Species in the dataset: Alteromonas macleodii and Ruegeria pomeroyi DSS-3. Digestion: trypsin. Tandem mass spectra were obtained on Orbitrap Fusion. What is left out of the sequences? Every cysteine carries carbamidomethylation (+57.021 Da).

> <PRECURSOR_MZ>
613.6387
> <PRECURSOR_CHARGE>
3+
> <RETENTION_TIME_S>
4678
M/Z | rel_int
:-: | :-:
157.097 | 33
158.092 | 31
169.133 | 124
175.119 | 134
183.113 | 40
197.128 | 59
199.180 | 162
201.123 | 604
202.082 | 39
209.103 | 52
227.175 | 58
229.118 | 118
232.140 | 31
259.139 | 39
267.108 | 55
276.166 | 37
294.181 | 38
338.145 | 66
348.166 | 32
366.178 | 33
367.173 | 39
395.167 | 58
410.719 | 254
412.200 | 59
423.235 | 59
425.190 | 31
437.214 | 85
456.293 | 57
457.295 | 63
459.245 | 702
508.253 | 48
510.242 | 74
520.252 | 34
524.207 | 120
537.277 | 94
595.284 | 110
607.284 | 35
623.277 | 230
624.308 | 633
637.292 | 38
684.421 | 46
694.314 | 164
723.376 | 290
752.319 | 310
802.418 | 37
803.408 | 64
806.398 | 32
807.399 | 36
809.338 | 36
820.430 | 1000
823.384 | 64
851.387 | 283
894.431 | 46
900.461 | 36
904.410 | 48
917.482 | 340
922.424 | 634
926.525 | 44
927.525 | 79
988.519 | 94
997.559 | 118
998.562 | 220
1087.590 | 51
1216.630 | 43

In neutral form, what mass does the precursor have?
Evaluating 3 × (m/z − 1.00728) gives 1837.894 Da.

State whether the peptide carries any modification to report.
No.

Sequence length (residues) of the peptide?
Residues: 17.

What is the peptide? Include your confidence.
* DLGEAHEVAPPVSNFTR: firm

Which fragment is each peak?
175.12 (y1), 276.17 (y2), 423.24 (y3), 537.28 (y4), 624.31 (y5), 723.38 (y6), 820.43 (y7), 410.72 (y7++), 917.48 (y8), 459.25 (y8++), 988.52 (y9), 1087.59 (y10), 1216.63 (y11), 229.12 (b2), 623.28 (b6), 752.32 (b7), 851.39 (b8), 922.42 (b9), 510.24 (b10++), 158.09 (y1-NH3), 259.14 (y2-NH3), 520.25 (y4-NH3), 607.28 (y5-NH3), 802.42 (y7-H2O), 803.41 (y7-NH3), 900.46 (y8-NH3), 904.41 (b9-H2O), 201.12 (a2), 595.28 (a6), 894.43 (a9), 169.13 (PV-CO internal), 197.13 (PV internal), 202.08 (SN internal), 209.10 (AH internal), 267.11 (HE internal), 294.18 (PPV internal), 338.15 (EAH internal), 348.17 (HEV-H2O internal), 366.18 (HEV internal), 395.17 (GEAH internal), 437.21 (AHEV internal)

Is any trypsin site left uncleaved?
No site was missed.

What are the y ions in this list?
y1, y2, y3, y4, y5, y6, y7, y8, y9, y10 and y11.